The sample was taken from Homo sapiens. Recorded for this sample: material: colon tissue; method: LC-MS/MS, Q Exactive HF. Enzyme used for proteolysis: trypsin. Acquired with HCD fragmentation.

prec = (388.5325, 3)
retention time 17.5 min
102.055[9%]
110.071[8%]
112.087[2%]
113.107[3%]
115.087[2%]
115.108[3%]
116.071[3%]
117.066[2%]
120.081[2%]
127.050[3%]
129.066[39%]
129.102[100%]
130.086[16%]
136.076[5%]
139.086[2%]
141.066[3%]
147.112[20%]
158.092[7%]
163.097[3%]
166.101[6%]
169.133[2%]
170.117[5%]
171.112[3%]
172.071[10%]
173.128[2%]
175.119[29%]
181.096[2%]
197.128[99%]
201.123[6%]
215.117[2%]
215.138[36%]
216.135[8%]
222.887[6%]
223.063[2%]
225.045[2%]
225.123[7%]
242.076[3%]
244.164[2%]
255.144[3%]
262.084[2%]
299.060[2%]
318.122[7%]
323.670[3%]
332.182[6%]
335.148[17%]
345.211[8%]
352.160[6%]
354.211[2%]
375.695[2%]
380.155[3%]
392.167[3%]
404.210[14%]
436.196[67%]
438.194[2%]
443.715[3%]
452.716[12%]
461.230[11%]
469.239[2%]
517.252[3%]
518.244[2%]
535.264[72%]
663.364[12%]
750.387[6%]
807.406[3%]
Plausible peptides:
1. EINGSKVTC[+57.0215]R (confidence 0.99)
Modified residues: carbamidomethylation on C9
Molecular formula: C46H82N16O17S
Error: -0.7 ppm
Matched intensity: 48%
Taxon: Homo sapiens
Stretches of unproven order: E1-I2
Assigned peaks: 102.055 a1 | 112.087 imm(R-NH3) | 158.092 y1-NH3 | 172.071 internal NG | 173.128 internal VT-CO | 175.119 y1 | 201.123 internal VT | 215.138 a2 | 216.135 internal SK | 225.123 b2-H2O | 262.084 internal TC[+57.0215] | 318.122 y2-NH3 | 323.670 y5-NH3++ | 332.182 y5++ | 335.148 y2 | 375.695 y6++ | 404.210 y7++ | 436.196 y3 | 452.716 y8-NH3++ | 461.230 y8++ | 517.252 y4-H2O | 518.244 y4-NH3 | 535.264 y4 | 663.364 y5 | 750.387 y6 | 807.406 y7